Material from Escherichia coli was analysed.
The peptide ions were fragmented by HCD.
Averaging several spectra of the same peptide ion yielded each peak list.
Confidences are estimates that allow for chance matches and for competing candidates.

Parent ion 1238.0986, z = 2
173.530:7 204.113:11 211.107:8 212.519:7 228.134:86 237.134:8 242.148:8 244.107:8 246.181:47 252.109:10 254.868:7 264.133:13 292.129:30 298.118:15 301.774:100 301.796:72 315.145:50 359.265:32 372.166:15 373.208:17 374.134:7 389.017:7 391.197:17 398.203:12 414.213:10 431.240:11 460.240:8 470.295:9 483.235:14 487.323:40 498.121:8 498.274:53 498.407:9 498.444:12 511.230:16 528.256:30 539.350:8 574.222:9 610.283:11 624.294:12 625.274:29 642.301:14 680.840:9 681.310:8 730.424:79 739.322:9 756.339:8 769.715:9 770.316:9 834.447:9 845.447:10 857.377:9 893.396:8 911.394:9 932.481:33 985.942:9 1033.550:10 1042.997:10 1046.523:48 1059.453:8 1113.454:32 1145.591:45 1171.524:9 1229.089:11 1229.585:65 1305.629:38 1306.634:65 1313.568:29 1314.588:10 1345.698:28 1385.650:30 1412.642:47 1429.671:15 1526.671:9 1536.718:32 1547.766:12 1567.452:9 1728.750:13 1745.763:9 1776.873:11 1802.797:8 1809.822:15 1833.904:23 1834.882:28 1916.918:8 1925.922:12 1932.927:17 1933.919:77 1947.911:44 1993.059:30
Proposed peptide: QYVHNGGTASDTVVNSDGWQIVK [0.99]
PTMs: none; Calculated monoisotopic mass: 2474.1826 Da; Bonds covered: 18 of 22
Explained peaks:
- 246.18: y2
- 359.27: y3
- 487.32: y4
- 730.42: y6
- 845.45: y7
- 932.48: y8
- 1046.52: y9
- 1145.59: y10
- 1345.70: y12
- 1547.77: y14
- 1776.87: y17
- 1833.90: y18
- 1947.91: y19
- 1043.00: y20++
- 292.13: b2
- 391.20: b3
- 528.26: b4
- 642.30: b5
- 756.34: b7
- 857.38: b8
- 1429.67: b14
- 1745.76: b17
- 1802.80: b18
- 470.30: y4-NH3
- 511.23: b4-NH3
- 624.29: b5-H2O
- 625.27: b5-NH3
- 681.31: b6-H2O
- 739.32: b7-NH3
- 911.39: b9-NH3
- 1113.45: b11-NH3
- 1313.57: b13-NH3
- 1412.64: b14-NH3
- 1526.67: b15-NH3
- 1728.75: b17-NH3
- 893.40: b18-NH3++
- 985.94: b19-H2O++
- 264.13: a2
- 1229.09: precursor-H2O++
- 1229.59: precursor-NH3++
- 237.13: internal VH
- 242.15: internal QI
- 244.11: internal GW
- 252.11: internal HN
- 315.15: internal WQ
- 372.17: internal GWQ
- 374.13: internal NSDG
- 1314.59: b13-NH3 iso1
- 1834.88: y18 iso1